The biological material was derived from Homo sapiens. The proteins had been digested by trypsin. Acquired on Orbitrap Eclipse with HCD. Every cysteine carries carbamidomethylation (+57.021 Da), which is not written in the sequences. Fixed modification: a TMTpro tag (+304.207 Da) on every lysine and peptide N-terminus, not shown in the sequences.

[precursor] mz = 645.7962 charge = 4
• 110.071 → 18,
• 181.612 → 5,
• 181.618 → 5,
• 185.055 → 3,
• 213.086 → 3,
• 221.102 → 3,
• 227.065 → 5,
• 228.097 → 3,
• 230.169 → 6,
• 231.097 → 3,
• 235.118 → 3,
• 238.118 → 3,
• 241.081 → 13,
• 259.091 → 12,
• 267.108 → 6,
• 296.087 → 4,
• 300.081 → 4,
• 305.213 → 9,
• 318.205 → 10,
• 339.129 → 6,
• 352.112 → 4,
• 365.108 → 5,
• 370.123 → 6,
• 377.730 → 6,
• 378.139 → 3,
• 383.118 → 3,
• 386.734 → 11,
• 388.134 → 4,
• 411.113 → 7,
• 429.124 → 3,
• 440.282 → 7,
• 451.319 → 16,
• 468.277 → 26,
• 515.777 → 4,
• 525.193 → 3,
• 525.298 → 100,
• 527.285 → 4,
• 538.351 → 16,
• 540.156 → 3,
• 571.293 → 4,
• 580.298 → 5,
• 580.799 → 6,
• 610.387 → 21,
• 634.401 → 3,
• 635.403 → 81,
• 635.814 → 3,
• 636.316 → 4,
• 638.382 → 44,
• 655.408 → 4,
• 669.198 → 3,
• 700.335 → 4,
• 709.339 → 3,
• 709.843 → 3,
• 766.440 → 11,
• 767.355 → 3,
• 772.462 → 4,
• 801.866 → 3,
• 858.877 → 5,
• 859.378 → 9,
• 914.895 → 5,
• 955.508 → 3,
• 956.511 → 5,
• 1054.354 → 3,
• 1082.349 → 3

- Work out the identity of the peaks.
  110.071: imm(H); 231.097: EE-CO internal; 235.118: HP internal; 241.081: EE-H2O internal; 259.091: EE internal; 267.108: EH internal; 305.213: whole tag; 318.205: y3 2+; 370.123: EEE-H2O internal; 377.730: y4-H2O 2+; 386.734: y4 2+; 388.134: EEE internal; 440.282: a1; 451.319: y1; 468.277: b1; 515.777: y6 2+; 525.193: EEEH internal; 525.298: b2; 538.351: y2; 571.293: y7-H2O 2+; 580.298: y7 2+; 580.799: y7 2+ 13C; 610.387: a3; 635.403: y3; 635.814: y8-H2O 2+; 636.316: y8-H2O 2+ 13C; 638.382: b3; 700.335: y9-H2O 2+; 709.339: y9 2+; 709.843: y9 2+ 13C; 766.440: b4; 772.462: y4; 858.877: y12-H3PO4 2+; 859.378: y12-H3PO4 2+ 13C

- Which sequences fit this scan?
  YGLQDS[+79.9663]DEEEEEHPSK 99%

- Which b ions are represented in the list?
  b1, b2, b3 and b4.